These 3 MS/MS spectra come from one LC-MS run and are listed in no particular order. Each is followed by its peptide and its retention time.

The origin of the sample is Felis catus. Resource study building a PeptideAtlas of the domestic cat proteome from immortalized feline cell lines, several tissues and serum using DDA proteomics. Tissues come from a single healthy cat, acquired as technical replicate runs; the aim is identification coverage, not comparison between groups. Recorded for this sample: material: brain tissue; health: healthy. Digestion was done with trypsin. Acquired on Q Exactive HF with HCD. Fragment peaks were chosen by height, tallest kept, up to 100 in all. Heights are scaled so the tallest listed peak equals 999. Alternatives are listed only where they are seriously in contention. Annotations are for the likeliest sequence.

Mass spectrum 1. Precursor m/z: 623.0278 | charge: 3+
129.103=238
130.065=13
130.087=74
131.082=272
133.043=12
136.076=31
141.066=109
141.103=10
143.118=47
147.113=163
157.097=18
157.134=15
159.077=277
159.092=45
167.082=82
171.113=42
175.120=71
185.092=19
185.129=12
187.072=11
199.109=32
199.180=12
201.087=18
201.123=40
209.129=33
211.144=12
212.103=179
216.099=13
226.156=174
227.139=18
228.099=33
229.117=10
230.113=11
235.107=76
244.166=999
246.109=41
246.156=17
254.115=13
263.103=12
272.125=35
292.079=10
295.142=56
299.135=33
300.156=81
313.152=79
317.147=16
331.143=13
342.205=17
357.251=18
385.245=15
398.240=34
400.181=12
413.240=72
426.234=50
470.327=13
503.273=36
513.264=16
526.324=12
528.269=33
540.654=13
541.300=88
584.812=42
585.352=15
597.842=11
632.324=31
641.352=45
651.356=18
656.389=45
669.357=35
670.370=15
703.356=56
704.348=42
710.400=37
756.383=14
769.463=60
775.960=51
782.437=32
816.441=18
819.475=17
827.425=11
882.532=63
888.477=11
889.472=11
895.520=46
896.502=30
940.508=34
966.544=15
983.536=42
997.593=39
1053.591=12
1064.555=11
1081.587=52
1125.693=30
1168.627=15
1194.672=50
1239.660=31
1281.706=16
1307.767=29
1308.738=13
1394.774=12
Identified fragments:
| m/z | ion |
|---|---|
| 147.113 | y1 +K |
| 244.166 | y2 +P |
| 357.251 | y3 +I |
| 470.327 | y4 +L |
| 585.352 | y5 +D |
| 656.389 | y6 +A |
| 385.245 | y7²⁺ +L |
| 997.593 | y9 +DI |
| 1125.693 | y10 +K |
| 775.960 | y14²⁺ |
| 819.475 | y15²⁺ +S |
| 159.077 | b2 +AS |
| 230.113 | b3 +A |
| 317.147 | b4 +S |
| 129.103 | y1-H2O |
| 130.087 | y1-NH3 |
| 226.156 | y2-H2O |
| 227.139 | y2-NH3 |
| 141.066 | b2-H2O |
| 212.103 | b3-H2O |
| 299.135 | b4-H2O |
| 131.082 | a2 |
| 157.097 | SP-CO internal |
| 157.134 | LA-CO internal |
| 167.082 | SP-H2O internal |
| 171.113 | PT-CO internal |
| 185.092 | SP internal |
| 185.129 | LA internal |
| 187.072 | AD internal |
| 199.109 | PT internal |
| 201.123 | DI-CO internal |
| 211.144 | IP internal |
| 216.099 | TN internal |
| 228.099 | SAS-H2O internal |
| 229.117 | DI internal |
| 246.109 | SAS internal |
| 295.142 | PTN-H2O internal |
| 300.156 | LAD internal |
| 313.152 | PTN internal |
| 342.205 | DIL internal |
| 400.181 | SPTN internal |
| 413.240 | DILA internal |
| 426.234 | PTNL internal |
| 669.357 | PTNLKD internal |
Best hit: ASASPTNLKDILADLIPK
ID confidence: 0.99
Retention time: 124.0 min

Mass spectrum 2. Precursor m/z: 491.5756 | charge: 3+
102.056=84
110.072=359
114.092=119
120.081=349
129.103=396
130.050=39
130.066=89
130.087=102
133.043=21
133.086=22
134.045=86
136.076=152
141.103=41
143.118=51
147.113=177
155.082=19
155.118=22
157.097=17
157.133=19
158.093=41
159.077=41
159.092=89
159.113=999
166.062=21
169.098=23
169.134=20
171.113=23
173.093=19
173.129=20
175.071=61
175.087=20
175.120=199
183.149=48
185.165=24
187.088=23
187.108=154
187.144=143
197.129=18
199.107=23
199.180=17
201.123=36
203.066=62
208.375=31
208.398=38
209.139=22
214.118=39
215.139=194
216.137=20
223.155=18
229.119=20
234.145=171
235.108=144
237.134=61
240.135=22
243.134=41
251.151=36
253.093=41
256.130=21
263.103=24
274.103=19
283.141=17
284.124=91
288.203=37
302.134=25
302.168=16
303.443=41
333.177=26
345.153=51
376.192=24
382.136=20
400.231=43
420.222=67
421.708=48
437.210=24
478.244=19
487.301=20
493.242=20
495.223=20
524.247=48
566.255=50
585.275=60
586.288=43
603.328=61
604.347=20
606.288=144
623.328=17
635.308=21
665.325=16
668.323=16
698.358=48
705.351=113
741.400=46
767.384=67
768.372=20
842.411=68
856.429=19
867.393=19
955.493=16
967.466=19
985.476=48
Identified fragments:
| m/z | ion |
|---|---|
| 147.113 | y1 +K |
| 234.145 | y2 +S |
| 420.222 | y3 +W |
| 604.347 | y5 +LA |
| 741.400 | y6 +H |
| 856.429 | y7 +D |
| 985.476 | y8 +E |
| 493.242 | y8²⁺ |
| 586.288 | y10²⁺ +SV |
| 187.108 | b2 +SV |
| 302.134 | b3 +D |
| 129.103 | y1-H2O |
| 130.087 | y1-NH3 |
| 216.137 | y2-H2O |
| 967.466 | y8-H2O |
| 169.098 | b2-H2O |
| 284.124 | b3-H2O |
| 159.113 | a2 |
| 345.153 | AWS internal |
| 382.136 | EDH internal |
| 495.223 | EDHL internal |
| 102.056 | E immonium |
| 110.072 | H immonium |
| 159.092 | W immonium |
Best hit: SVDSVEDHLAWSK
ID confidence: 0.99
Retention time: 48.2 min

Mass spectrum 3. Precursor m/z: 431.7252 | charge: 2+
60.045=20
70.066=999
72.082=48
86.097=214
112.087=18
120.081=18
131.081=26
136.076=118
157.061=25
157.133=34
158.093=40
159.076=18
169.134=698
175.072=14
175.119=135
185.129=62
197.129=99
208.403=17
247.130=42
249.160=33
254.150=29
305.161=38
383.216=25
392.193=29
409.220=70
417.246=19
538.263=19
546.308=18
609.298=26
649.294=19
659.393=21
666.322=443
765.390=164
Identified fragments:
| m/z | ion |
|---|---|
| 175.119 | y1 +R |
| 409.220 | y3 +SF |
| 538.263 | y4 +E |
| 609.298 | y5 +A |
| 666.322 | y6 +G |
| 765.390 | y7 +V |
| 197.129 | b2 +PV |
| 254.150 | b3 +G |
| 158.093 | y1-NH3 |
| 305.161 | y2-NH3 |
| 392.193 | y3-NH3 |
| 649.294 | y6-NH3 |
| 169.134 | a2 |
| 60.045 | S immonium |
| 70.066 | P immonium |
| 72.082 | V immonium |
| 112.087 | R-NH3 immonium |
| 120.081 | F immonium |
Best hit: PVGAESFR
ID confidence: 0.99
Retention time: 21.5 min